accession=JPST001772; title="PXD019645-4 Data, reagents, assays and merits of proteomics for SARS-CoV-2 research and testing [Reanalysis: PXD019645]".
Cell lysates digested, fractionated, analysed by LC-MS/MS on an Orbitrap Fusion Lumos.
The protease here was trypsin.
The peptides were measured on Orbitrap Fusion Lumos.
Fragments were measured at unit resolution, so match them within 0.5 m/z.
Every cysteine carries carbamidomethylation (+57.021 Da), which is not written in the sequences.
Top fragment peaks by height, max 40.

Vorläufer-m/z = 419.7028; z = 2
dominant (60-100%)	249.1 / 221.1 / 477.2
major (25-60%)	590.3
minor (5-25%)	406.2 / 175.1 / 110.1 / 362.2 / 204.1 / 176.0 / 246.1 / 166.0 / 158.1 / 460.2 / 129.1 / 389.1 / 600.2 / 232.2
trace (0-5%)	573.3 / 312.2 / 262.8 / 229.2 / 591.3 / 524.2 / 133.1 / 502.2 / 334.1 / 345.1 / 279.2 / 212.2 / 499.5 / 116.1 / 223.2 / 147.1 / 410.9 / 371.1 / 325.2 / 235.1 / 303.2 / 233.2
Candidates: {"[Gln->pyro-Glu]-QHLACAR": 0.99}
PTMs: cyclisation to pyroglutamate on the N-terminus
Calculated mass: 837.3916 Da
Precursor error: -0.6 ppm
Bonds covered: 5 of 6
Observed mass: 837.391 Da
Fragment matches: 110.1 (immonium H) | 158.1 (y1-NH3) | 175.1 (y1) | 221.1 (a2) | 229.2 (y2-NH3) | 232.2 (b2-NH3) | 246.1 (y2) | 249.1 (b2) | 334.1 (a3) | 345.1 (b3-NH3) | 362.2 (b3) | 389.1 (y3-NH3) | 406.2 (y3) | 460.2 (y4-NH3) | 477.2 (y4) | 573.3 (y5-NH3) | 590.3 (y5) | 591.3 (y5 isotope)